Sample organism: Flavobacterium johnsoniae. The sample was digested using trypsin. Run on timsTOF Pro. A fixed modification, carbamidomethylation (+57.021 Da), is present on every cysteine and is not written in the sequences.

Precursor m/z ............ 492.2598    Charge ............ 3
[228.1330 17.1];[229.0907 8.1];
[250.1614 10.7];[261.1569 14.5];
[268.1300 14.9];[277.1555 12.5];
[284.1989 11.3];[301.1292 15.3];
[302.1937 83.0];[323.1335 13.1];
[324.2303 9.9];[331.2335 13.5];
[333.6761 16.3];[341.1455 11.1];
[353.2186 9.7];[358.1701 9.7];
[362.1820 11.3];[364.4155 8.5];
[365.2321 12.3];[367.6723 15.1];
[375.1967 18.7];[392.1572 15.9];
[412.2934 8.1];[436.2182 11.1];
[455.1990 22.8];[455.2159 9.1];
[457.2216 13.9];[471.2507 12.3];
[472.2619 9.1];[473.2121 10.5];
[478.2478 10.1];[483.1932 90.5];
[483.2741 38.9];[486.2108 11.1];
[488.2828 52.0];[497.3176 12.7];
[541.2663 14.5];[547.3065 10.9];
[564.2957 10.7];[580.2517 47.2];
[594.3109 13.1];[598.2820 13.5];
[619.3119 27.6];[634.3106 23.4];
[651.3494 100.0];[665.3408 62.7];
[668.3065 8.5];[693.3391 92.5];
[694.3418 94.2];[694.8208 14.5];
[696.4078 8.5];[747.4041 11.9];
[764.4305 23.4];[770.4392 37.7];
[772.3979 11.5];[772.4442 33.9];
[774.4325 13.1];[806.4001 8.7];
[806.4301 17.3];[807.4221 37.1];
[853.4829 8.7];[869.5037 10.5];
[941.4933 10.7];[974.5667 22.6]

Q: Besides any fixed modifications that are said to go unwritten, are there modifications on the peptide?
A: Nope.

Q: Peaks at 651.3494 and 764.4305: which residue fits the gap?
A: The interval measures 113.0811 and matches leucine or isoleucine (L/I), residue mass 113.0841.

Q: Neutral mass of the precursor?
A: Neutral mass: 1473.758 Da; formula: (m/z − 1.00728) × 3.

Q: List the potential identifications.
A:
1. EAYHPILYLNNK: 99%

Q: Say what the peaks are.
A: y2 (261.1569), y3 (375.1967), y4 (488.2828), y5 (651.3494), y6 (764.4305), y8 (974.5667), y3-NH3 (358.1701), y4-NH3 (471.2507), y5-NH3 (634.3106), y6-NH3 (747.4041), b4-H2O (483.1932), b5-H2O (580.2517), b6-H2O (693.3391), b7-H2O (806.4301), internal-PIL (324.2303)

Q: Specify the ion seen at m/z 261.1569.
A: m/z 261.1569 is assigned as y2, that is, the last 2 residues (NK), charge 1+.

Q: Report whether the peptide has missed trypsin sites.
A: No.

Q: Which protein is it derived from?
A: DNA mismatch repair protein MutS (BKM63_17775, A0A1J7CGP9), residues 307 to 318; the same sequence is also encoded elsewhere (other genes: 1).